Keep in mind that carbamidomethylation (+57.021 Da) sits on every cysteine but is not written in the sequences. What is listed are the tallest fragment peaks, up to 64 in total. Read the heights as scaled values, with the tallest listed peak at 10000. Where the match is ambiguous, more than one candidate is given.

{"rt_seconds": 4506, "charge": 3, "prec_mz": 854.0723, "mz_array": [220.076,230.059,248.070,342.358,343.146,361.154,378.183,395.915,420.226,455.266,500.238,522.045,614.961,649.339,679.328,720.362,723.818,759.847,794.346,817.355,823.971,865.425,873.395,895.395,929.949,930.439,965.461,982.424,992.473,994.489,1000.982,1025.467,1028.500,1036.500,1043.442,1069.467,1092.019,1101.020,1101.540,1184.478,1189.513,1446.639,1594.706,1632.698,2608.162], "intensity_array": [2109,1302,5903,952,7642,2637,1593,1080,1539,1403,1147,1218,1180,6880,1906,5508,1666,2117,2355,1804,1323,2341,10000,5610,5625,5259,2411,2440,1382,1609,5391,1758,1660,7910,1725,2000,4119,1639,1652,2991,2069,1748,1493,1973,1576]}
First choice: CSLQAAAILDANDSHQTDTSSQVK
Assignment confidence: fairly high, 90%
Close rivals: none
Modified residues: only the fixed ones
Elemental formula: C103H170N32O42S
Calculated monoisotopic mass: 2559.1871 Da
Precursor error: +3.1 ppm
Matched intensity: 55%
Bond coverage: 11 of 23
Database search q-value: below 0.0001
From protein: Signal recognition particle subunit SRP68 (Srp68, Q8BMA6)
Protein positions: 524-547
Species: Mus musculus
Measured neutral mass: 2559.195 Da
Order not fixed by the main ion series: C1-S2, D10-A11, N12-Q16, T17-D18, T19-K24
Interpreted peaks: {"y6+": 649.339, "y8+": 865.425, "y13+": 1446.639, "y13++": 723.818, "y15+": 1632.698, "y16++": 873.395, "y17++": 929.949, "y18++": 965.461, "y19++": 1000.982, "y20++": 1036.500, "b2+": 248.070, "b3+": 361.154, "y19-NH3++": 992.473, "y21-NH3++": 1092.019, "b2-H2O+": 230.059, "b3-H2O+": 343.146, "a2+": 220.076}

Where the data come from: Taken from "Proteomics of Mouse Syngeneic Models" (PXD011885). This one is from Mus musculus. Recorded for this sample: strain: MC38; tumor type: colorectal cancer; extract: membrane-enriched fraction. For digestion, trypsin was used. Acquired on Q Exactive with HCD.